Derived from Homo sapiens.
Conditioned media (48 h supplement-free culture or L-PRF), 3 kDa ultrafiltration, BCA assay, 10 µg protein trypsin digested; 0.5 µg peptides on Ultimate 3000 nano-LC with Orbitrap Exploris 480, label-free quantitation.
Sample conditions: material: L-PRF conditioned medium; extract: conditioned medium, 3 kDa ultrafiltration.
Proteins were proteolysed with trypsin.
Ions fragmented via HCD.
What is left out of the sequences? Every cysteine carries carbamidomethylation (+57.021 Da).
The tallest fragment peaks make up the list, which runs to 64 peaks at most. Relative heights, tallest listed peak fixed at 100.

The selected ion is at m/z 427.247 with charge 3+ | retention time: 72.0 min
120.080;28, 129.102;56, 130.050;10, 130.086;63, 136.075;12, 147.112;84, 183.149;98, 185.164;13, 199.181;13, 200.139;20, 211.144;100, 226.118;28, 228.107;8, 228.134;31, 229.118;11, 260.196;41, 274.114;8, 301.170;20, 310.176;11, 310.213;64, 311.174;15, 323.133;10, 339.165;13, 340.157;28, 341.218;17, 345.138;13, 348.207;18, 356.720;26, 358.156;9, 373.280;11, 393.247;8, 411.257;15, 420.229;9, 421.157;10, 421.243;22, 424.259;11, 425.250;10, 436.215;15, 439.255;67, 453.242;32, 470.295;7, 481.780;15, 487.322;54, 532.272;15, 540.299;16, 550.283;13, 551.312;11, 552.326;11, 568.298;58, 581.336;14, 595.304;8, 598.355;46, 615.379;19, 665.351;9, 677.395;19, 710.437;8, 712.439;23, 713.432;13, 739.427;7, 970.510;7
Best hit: PLVEEPQNLIK - firm
Modified residues: none
Theoretical neutral mass: 1278.7184 Da
Explained intensity: 73%
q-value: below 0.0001
From protein: Albumin (ALB, P02768)
Protein's organism: Homo sapiens
Neutral mass: 1278.719 Da
Order not fixed by the main ion series: P1-L2
What each peak is: {"y1-H2O": 129.10, "y1-NH3": 130.09, "y1": 147.11, "a2": 183.15, "NL-CO internal": 200.14, "b2": 211.14, "PQ internal": 226.12, "NL internal": 228.13, "VE internal": 229.12, "y2": 260.20, "b3": 310.21, "NLI internal": 341.22, "y6-NH3^2": 348.21, "y6^2": 356.72, "y3": 373.28, "a4": 411.26, "y7^2": 421.24, "b4": 439.26, "PQNL internal": 453.24, "y4-NH3": 470.30, "y4": 487.32, "a5": 540.30, "b5-H2O": 550.28, "b5": 568.30, "y5-NH3": 598.36, "y5": 615.38, "b6": 665.35, "y6": 712.44, "y8": 970.51}